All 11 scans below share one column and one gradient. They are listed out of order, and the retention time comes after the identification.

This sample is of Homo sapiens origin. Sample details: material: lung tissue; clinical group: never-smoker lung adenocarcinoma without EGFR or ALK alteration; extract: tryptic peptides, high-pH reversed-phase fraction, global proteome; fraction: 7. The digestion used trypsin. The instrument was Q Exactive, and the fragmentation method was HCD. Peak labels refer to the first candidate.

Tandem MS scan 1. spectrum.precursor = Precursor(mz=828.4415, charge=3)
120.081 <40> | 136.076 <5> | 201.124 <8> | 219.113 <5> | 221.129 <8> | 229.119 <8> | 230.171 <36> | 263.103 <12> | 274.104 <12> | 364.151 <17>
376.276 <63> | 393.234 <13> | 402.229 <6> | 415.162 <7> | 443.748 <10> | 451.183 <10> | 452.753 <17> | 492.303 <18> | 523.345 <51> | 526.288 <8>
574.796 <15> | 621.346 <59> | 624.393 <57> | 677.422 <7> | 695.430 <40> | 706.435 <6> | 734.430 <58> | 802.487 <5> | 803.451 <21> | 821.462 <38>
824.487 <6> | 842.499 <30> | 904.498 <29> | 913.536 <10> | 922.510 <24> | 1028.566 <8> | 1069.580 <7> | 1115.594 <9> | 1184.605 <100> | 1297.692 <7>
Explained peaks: 376.276 y1; 523.345 y2; 624.393 y3; 695.430 y4; 842.499 y5; 913.536 y6; 1028.566 y7; 1115.594 y8; 393.234 b1; 492.303 b2; 621.346 b3; 734.430 b4; 821.462 b5; 922.510 b6; 1069.580 b7; 1184.605 b8; 1297.692 b9; 677.422 y4-18; 824.487 y5-18; 803.451 b5-18; 904.498 b6-18; 706.435 a4; 201.124 int LS; 219.113 int AF; 229.119 int VE; 263.103 int FD; 274.104 int ASD; 364.151 int TFD; 451.183 int STFD; 120.081 F immonium; 136.076 Y immonium; 230.171 cleaved tag
Shortlist:
1. [TMT6plex]-YVELSTFDIASDAFATFK[TMT6plex] 99%
RT: 180.3 min

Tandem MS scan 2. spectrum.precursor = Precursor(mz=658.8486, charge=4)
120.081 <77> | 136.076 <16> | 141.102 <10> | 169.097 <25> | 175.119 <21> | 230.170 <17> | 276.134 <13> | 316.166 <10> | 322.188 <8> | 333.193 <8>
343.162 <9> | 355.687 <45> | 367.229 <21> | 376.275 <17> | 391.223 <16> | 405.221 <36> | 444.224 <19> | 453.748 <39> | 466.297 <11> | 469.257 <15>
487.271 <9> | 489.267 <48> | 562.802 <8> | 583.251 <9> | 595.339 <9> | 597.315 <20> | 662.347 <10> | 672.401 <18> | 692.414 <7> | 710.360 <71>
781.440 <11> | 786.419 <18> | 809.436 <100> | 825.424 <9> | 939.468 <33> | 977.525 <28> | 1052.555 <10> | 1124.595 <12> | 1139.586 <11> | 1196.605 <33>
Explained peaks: 175.119 y1; 322.188 y2; 469.257 y3; 597.315 y4; 825.424 y6; 939.468 y7; 1052.555 y8; 1139.586 y9; 1196.605 y10; 367.229 b1; 466.297 b2; 595.339 b3; 355.687 b4(2+); 809.436 b5; 405.221 b5(2+); 453.748 b6(2+); 977.525 b7; 489.267 b7(2+); 1124.595 b8; 562.802 b8(2+); 662.347 b10(2+); 781.440 a5; 141.102 int PA-28; 169.097 int PA; 276.134 int FQ; 316.166 int PAF; 343.162 int LND; 444.224 int PAFQ; 120.081 F immonium; 230.170 cleaved tag
Shortlist:
1. [TMT6plex]-HVEDVPAFQALGSLNDLQFFR 99%
RT: 174.1 min

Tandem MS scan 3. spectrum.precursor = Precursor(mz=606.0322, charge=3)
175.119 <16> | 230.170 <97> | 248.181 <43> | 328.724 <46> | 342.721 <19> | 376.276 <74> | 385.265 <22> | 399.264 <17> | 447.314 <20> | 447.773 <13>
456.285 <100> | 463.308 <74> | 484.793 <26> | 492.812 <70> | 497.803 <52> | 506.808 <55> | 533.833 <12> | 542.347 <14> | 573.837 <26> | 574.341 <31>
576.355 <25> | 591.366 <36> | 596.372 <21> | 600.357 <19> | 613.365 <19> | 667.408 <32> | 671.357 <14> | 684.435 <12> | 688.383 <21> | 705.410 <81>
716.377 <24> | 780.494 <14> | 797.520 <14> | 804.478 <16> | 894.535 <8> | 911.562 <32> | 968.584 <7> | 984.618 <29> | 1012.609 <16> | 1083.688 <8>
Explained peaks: 376.276 y1; 463.308 y2; 591.366 y3; 705.410 y4; 804.478 y5; 684.435 b4; 342.721 b4(2+); 797.520 b5; 399.264 b5(2+); 911.562 b6; 456.285 b6(2+); 1012.609 b7; 506.808 b7(2+); 613.365 b9(2+); 574.341 y3-17; 688.383 y4-17; 596.372 b3-17; 667.408 b4-17; 780.494 b5-17; 894.535 b6-17; 447.773 b6-17(2+); 497.803 b7-18(2+); 984.618 a7; 600.357 precursor-17(3+); 230.170 cleaved tag
Shortlist:
1. [TMT6plex]-RVQALNTVNQSK[TMT6plex] 99%
RT: 97.3 min

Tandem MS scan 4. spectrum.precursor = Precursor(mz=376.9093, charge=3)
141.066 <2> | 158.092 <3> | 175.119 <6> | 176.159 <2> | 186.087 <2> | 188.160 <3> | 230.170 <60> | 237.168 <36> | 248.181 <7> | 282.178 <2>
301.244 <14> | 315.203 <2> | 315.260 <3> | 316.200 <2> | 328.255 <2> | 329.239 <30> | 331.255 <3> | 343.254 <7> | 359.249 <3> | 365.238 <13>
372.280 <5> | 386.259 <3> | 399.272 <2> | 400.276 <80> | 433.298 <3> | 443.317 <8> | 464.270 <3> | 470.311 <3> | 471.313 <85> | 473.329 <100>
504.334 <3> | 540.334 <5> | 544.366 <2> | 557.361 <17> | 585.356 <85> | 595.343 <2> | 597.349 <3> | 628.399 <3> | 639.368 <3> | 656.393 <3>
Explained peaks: 473.329 y2; 237.168 y2(2+); 544.366 y3; 329.239 b1; 400.276 b2; 471.313 b3; 585.356 b4; 656.393 b5; 359.249 y1-17; 639.368 b5-17; 301.244 a1; 372.280 a2; 443.317 a3; 557.361 a4; 628.399 a5; 158.092 int AN-28; 186.087 int AN; 230.170 cleaved tag
Shortlist:
1. [TMT6plex]-VAANAPK[TMT6plex] 95%
RT: 92.6 min

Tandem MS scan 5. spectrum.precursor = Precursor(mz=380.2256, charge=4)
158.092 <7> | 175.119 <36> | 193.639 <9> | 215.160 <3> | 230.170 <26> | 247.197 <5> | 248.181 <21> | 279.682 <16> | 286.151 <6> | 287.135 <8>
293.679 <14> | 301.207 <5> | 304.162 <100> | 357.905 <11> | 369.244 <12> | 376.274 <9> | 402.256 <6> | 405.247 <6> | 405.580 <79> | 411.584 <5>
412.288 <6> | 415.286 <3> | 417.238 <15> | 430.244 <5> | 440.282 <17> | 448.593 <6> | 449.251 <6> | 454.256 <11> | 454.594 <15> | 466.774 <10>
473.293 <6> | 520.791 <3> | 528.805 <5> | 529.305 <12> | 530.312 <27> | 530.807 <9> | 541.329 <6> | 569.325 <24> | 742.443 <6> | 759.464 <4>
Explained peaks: 175.119 y1; 304.162 y2; 417.238 y5(2+); 466.774 y6(2+); 193.639 b1(2+); 293.679 b3(2+); 742.443 b5; 405.580 b7(3+); 448.593 b8(3+); 158.092 y1-17; 286.151 y2-18; 287.135 y2-17; 440.282 b2-17; 569.325 b3-17; 415.286 int GK[TMT6plex]; 473.293 int K[TMT6plex]D; 530.312 int GK[TMT6plex]D; 230.170 cleaved tag
Shortlist:
1. [TMT6plex]-RAEVGK[TMT6plex]DER 99%
RT: 68.4 min

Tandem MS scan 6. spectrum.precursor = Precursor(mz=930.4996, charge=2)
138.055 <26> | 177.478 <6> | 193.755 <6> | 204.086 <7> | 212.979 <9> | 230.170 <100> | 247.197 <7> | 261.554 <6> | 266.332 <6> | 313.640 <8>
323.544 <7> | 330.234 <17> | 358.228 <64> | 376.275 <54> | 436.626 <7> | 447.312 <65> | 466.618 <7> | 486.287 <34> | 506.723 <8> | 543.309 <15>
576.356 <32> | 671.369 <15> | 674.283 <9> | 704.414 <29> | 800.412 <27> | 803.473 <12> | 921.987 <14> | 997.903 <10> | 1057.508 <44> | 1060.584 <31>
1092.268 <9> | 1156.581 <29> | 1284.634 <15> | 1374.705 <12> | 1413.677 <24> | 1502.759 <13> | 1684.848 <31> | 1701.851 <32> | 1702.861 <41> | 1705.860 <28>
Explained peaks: 376.275 y1; 447.312 y2; 576.356 y3; 704.414 y4; 803.473 y5; 1060.584 y7; 1374.705 y10; 1502.759 y11; 358.228 b1; 486.287 b2; 543.309 b3; 671.369 b4; 800.412 b5; 1057.508 b7; 1156.581 b8; 1284.634 b9; 1413.677 b10; 330.234 a1; 921.987 precursor-17(2+); 230.170 cleaved tag
Shortlist:
1. [TMT6plex]-QQGQEEQVQEAK[TMT6plex] 99%
RT: 90.5 min

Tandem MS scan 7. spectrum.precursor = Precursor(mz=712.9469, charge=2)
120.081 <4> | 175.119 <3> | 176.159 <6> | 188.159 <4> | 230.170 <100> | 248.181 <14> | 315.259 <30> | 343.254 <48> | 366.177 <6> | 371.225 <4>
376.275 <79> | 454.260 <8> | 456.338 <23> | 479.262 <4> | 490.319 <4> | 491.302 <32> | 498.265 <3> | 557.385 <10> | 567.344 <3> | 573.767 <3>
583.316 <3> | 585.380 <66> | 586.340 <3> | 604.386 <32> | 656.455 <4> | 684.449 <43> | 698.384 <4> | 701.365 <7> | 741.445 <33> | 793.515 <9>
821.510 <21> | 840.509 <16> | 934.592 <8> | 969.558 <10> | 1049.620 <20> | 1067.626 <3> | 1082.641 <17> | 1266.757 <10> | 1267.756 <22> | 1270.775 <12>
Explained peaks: 376.275 y1; 491.302 y2; 604.386 y3; 741.445 y4; 371.225 y4(2+); 840.509 y5; 969.558 y6; 1082.641 y7; 343.254 b1; 456.338 b2; 585.380 b3; 684.449 b4; 821.510 b5; 934.592 b6; 1049.620 b7; 315.259 a1; 557.385 a3; 656.455 a4; 793.515 a5; 366.177 int EVH; 479.262 int LEVH; 230.170 cleaved tag
Shortlist:
1. [TMT6plex]-ILEVHIDK[TMT6plex] 99%
RT: 139.3 min

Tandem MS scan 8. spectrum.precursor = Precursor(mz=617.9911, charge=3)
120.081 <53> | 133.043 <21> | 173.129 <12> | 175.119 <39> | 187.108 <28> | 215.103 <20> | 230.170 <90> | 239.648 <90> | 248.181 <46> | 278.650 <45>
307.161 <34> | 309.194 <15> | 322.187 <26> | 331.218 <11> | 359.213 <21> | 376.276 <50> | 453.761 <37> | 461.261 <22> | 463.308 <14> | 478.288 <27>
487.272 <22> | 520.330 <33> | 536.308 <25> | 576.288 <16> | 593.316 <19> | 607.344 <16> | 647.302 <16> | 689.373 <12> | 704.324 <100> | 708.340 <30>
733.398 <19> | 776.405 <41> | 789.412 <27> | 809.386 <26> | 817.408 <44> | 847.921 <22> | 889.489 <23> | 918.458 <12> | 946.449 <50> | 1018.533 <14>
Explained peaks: 175.119 y1; 322.187 y2; 478.288 y3; 239.648 y3(2+); 593.316 y4; 453.761 y7(2+); 359.213 b1; 487.272 b2; 647.302 b3; 704.324 b4; 817.408 b5; 946.449 b6; 461.261 y3-17; 576.288 y4-17; 689.373 y5-17; 776.405 y6-17; 889.489 y7-17; 1018.533 y8-17; 331.218 a1; 789.412 a5; 918.458 a6; 120.081 F immonium; 133.043 C(cam) immonium; 230.170 cleaved tag
Shortlist:
1. [TMT6plex]-EQC[Carbamidomethyl]GLELSIDRFR 99%
RT: 141.9 min

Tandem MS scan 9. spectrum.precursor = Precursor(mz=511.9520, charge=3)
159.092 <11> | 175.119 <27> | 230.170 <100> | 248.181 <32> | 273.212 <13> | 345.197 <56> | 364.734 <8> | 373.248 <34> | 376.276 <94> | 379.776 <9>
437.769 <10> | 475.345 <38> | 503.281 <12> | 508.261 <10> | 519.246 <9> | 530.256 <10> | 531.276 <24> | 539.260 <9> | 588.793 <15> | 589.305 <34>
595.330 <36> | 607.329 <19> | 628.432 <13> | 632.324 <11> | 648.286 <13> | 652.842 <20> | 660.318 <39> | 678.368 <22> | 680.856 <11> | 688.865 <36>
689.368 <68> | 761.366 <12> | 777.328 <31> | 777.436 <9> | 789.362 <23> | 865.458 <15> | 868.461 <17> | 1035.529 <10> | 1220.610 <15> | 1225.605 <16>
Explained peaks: 376.276 y1; 475.345 y2; 373.248 y4(2+); 437.769 y5(2+); 595.330 y7(2+); 345.197 b1; 531.276 b2; 660.318 b3; 789.362 b4; 530.256 b6(2+); 364.734 y4-17(2+); 503.281 a2; 632.324 a3; 761.366 a4; 159.092 W immonium; 230.170 cleaved tag
Shortlist:
1. [TMT6plex]-DWEENRVK[TMT6plex] 99%
RT: 103.6 min

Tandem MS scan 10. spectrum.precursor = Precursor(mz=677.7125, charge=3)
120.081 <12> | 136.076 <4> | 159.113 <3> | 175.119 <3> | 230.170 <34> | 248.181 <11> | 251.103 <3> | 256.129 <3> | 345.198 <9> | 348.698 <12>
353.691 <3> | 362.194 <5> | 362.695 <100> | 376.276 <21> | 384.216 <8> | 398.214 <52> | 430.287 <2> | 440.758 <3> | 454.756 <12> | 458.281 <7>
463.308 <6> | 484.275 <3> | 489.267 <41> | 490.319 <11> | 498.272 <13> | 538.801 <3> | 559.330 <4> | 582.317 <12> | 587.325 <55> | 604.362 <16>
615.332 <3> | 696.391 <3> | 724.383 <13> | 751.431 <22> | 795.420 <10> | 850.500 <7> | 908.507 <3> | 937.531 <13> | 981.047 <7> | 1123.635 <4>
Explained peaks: 376.276 y1; 490.319 y2; 604.362 y3; 751.431 y4; 850.500 y5; 937.531 y6; 1123.635 y8; 345.198 b1; 458.281 b2; 587.325 b3; 724.383 b4; 362.695 b4(2+); 795.420 b5; 398.214 b5(2+); 908.507 b6; 454.756 b6(2+); 498.272 b7(2+); 353.691 b4-18(2+); 489.267 b7-18(2+); 538.801 b8-18(2+); 582.317 b9-18(2+); 430.287 a2; 559.330 a3; 696.391 a4; 120.081 F immonium; 230.170 cleaved tag
Shortlist:
1. [TMT6plex]-DIEHALSVSVFNNK[TMT6plex] 99%
RT: 154.4 min

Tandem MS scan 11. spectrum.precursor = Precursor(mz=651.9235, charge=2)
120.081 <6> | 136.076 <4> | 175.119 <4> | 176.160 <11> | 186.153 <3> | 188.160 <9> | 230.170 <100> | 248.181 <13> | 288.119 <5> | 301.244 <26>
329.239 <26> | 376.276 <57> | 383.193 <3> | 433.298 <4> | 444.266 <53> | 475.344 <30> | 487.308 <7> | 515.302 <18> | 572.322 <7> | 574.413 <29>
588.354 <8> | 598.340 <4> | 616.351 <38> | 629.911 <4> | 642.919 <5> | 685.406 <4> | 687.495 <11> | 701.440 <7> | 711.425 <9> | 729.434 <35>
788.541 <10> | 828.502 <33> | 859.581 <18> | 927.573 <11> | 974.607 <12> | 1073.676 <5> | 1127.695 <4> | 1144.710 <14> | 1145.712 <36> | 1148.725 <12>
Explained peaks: 376.276 y1; 475.344 y2; 574.413 y3; 687.495 y4; 788.541 y5; 859.581 y6; 974.607 y7; 329.239 b1; 444.266 b2; 515.302 b3; 616.351 b4; 729.434 b5; 828.502 b6; 927.573 b7; 598.340 b4-18; 711.425 b5-18; 301.244 a1; 487.308 a3; 588.354 a4; 701.440 a5; 642.919 precursor-18(2+); 288.119 int DAT; 230.170 cleaved tag
Shortlist:
1. [TMT6plex]-VDATIVVK[TMT6plex] 99%
RT: 137.3 min